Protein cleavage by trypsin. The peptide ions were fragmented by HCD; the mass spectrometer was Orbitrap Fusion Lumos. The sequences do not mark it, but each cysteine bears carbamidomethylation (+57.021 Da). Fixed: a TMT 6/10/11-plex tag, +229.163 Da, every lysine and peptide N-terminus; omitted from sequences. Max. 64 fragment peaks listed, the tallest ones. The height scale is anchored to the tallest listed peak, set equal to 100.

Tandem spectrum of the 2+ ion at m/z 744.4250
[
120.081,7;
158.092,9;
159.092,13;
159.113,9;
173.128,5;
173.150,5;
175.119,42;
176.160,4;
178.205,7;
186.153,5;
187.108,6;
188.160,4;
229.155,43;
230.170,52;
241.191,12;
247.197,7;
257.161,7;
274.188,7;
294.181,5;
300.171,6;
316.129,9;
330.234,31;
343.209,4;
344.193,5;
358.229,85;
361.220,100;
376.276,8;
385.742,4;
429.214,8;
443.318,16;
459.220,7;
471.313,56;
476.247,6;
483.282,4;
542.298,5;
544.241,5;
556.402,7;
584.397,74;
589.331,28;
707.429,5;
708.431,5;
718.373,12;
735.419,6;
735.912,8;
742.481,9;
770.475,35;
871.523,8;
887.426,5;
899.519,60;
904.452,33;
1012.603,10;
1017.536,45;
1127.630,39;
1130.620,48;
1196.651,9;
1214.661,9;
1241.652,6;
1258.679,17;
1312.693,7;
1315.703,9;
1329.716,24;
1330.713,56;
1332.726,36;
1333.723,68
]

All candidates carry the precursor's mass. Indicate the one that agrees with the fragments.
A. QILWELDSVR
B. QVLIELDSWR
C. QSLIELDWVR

A = QILWELDSVR. b and y ions matched in the spectrum: 17 for A, 4 for B and 5 for C.

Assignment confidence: very high, 99%
Fragment annotation: 175.119 -> y1, 274.188 -> y2, 361.220 -> y3, 476.247 -> y4, 589.331 -> y5, 718.373 -> y6, 904.452 -> y7, 1017.536 -> y8, 1130.620 -> y9, 358.229 -> b1, 471.313 -> b2, 584.397 -> b3, 770.475 -> b4, 899.519 -> b5, 1012.603 -> b6, 1127.630 -> b7, 1214.661 -> b8, 158.092 -> y1-NH3, 257.161 -> y2-NH3, 343.209 -> y3-H2O, 344.193 -> y3-NH3, 459.220 -> y4-NH3, 887.426 -> y7-NH3, 1196.651 -> b8-H2O, 330.234 -> a1, 443.318 -> a2, 556.402 -> a3, 742.481 -> a4, 871.523 -> a5, 735.419 -> parent-H2O++, 735.912 -> parent-NH3++, 159.113 -> int. SV-CO, 187.108 -> int. SV, 300.171 -> int. LW, 316.129 -> int. WE, 429.214 -> int. LWE, 542.298 -> int. ILWE, 544.241 -> int. WELD, 159.092 -> W immonium, 230.170 -> intact tag